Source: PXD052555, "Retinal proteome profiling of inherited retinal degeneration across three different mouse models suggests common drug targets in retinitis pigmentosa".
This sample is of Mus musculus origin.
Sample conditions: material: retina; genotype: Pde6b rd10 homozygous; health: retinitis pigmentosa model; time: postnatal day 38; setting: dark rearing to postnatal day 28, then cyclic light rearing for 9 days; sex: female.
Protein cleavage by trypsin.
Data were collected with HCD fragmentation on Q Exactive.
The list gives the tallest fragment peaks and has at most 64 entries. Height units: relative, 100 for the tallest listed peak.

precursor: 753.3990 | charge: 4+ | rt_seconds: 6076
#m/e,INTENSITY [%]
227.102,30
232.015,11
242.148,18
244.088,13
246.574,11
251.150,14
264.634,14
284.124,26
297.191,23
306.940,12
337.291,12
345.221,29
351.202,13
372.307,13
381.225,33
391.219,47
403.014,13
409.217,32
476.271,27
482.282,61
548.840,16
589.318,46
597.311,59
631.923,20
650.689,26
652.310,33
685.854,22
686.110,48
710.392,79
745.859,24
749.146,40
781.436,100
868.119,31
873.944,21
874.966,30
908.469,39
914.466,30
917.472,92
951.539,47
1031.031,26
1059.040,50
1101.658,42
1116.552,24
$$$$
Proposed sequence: ASLHGGEPTTIIRQDLGSPEGIALDHLGR (confidence 0.90)
Formula: C129H212N40O43; Monoisotopic mass: 3009.5632 Da; Precursor error: +1.2 ppm; Bond coverage: 12 of 28; Protein: Nidogen-1 (Nid1, P10493); Organism: Mus musculus
Peaks accounted for: {"227.102": "int. EP", "242.148": "int. GIA", "251.150": "int. LH", "284.124": "int. GEP", "345.221": "y3", "381.225": "a4", "391.219": "y7^2", "409.217": "b4", "476.271": "y9^2", "482.282": "y4", "589.318": "b12^2", "597.311": "y5", "652.310": "b7", "710.392": "y6", "749.146": "parent-NH3^4", "781.436": "y7", "868.119": "y25^3", "873.944": "b17^2", "908.469": "b18-H2O^2", "917.472": "b18^2", "951.539": "y9", "1059.040": "b21^2"}